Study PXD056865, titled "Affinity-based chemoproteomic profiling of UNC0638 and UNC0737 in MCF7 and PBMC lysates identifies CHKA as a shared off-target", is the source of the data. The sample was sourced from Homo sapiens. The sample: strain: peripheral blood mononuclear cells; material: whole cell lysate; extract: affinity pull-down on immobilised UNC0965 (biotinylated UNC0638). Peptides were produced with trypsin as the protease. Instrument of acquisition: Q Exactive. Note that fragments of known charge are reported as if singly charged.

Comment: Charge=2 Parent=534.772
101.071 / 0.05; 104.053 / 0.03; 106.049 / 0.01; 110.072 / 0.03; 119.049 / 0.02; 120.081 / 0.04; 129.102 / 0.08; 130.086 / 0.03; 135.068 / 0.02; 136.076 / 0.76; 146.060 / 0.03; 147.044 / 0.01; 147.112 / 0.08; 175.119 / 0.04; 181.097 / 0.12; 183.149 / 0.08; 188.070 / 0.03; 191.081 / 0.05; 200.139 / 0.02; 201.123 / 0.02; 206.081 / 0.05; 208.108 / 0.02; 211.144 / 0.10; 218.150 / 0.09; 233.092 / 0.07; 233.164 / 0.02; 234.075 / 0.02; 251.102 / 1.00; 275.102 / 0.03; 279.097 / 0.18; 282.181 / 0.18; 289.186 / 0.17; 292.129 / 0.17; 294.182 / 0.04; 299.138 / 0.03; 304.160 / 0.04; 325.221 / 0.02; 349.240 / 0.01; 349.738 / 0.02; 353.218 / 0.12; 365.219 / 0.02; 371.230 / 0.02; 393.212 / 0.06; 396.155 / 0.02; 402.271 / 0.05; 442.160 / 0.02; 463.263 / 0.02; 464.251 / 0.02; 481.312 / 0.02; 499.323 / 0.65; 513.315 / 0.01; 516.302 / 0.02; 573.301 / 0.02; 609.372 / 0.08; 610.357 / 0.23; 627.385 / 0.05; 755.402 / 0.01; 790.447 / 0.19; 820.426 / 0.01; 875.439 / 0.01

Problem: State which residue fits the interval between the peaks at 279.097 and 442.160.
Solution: The gap equals 163.063 and corresponds to tyrosine (Y), which has a residue mass of 163.063.

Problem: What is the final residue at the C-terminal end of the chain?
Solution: That is lysine (K).

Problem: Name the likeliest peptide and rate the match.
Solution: DYYQPLAAK
Confidence in the match: near certain, 99%

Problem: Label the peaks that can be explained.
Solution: a2+ at 251.102; Imm-Y at 136.076; y5+ at 499.323; y6-NH3+ at 610.357; y7+ at 790.447; internal PLA at 282.181; b2+ at 279.097; internal YQ at 292.129; y3+ at 289.186; internal PLAA at 353.218; internal PL at 211.144; y2+ at 218.150; y1-H2O+ at 129.102; y1+ at 147.112; internal PL-CO at 183.149; y4+ at 402.271; y6+ at 627.385; Imm-Q at 101.071; y1-NH3+ at 130.086; y2-H2O+ at 200.139; b3+ at 442.160; y2-NH3+ at 201.123

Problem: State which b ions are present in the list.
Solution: b2 and b3.